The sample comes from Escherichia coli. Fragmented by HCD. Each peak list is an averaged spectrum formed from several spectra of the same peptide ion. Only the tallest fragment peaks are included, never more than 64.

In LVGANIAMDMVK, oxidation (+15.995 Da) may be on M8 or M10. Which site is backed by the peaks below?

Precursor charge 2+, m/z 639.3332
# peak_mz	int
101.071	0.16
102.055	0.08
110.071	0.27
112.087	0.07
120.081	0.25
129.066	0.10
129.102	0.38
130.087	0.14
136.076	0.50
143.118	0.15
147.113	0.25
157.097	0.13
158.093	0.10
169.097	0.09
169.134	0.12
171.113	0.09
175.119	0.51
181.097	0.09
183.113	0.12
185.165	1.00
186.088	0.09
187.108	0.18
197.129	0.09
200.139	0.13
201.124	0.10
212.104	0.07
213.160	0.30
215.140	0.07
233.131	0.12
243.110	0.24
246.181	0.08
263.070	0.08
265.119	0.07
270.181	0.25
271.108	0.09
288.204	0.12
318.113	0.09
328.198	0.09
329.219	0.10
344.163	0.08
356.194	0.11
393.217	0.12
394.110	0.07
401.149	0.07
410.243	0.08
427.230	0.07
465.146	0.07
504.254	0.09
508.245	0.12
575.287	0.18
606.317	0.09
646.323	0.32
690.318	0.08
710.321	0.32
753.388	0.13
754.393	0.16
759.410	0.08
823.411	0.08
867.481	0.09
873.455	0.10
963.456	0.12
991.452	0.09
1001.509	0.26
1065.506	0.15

So it is M10: LVGANIAMDM[Oxidation]VK. Compatible with y3 at 393.217 and y4 at 508.245: M10. Not compatible: M8.

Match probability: 98%
Matched peaks: 147.113 -> y1 | 246.181 -> y2 | 393.217 -> y3 | 508.245 -> y4 | 710.321 -> y6 | 823.411 -> y7 | 1065.506 -> y10 | 213.160 -> b2 | 270.181 -> b3 | 129.102 -> y1-H2O | 130.087 -> y1-NH3 | 329.219 -> y3-CH4SO | 575.287 -> y5-CH4SO | 646.323 -> y6-CH4SO | 759.410 -> y7-CH4SO | 873.455 -> y8-CH4SO | 991.452 -> y9-NH3 | 1001.509 -> y10-CH4SO | 185.165 -> a2 | 243.110 -> internal GAN | 318.113 -> internal AMD | 356.194 -> internal GANI | 394.110 -> internal MDM[Oxidation] | 465.146 -> internal AMDM[Oxidation]